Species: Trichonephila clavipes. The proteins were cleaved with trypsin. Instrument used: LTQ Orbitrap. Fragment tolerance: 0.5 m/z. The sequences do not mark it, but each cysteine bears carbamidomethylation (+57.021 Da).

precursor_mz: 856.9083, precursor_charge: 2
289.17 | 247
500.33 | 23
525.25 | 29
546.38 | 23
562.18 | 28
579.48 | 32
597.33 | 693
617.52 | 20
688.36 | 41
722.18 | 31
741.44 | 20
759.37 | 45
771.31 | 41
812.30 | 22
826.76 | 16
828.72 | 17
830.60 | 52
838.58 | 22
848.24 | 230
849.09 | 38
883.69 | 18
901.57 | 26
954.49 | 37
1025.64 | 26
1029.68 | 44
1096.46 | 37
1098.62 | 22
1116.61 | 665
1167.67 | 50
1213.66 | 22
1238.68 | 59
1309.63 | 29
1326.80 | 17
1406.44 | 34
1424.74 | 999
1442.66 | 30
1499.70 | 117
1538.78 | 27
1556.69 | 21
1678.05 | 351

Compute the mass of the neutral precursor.
Subtract 1.00728 from the m/z and multiply the result by 2: 1711.802 Da.

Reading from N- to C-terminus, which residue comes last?
It is arginine (R).

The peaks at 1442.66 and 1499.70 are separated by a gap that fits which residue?
A gap of 57.04 fits glycine (G), residue mass 57.02.

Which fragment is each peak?
289.17	y3 +GGR
546.38	y6 +AAD
617.52	y7 +A
688.36	y8 +A
759.37	y9 +A
830.60	y10 +A
901.57	y11 +A
1029.68	y13 +GA
1116.61	y14 +S
1442.66	y18
722.18	y18++
1499.70	y19 +G
597.33	b7
1025.64	b13
1096.46	b14 +A
1167.67	b15 +A
1238.68	b16 +A
1309.63	b17 +A
1424.74	b18 +D
1538.78	b20 +GG
1098.62	y14-H2O
1213.66	y15-H2O
848.24	precursor-H2O++

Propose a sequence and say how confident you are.
1) GRGPGGDSGAAAAAAAADGGR (confidence 0.99)

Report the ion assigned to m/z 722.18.
What appears at m/z 722.18 is y18++, namely the last 18 residues (PGGDSGAAAAAAAADGGR), charge 2+.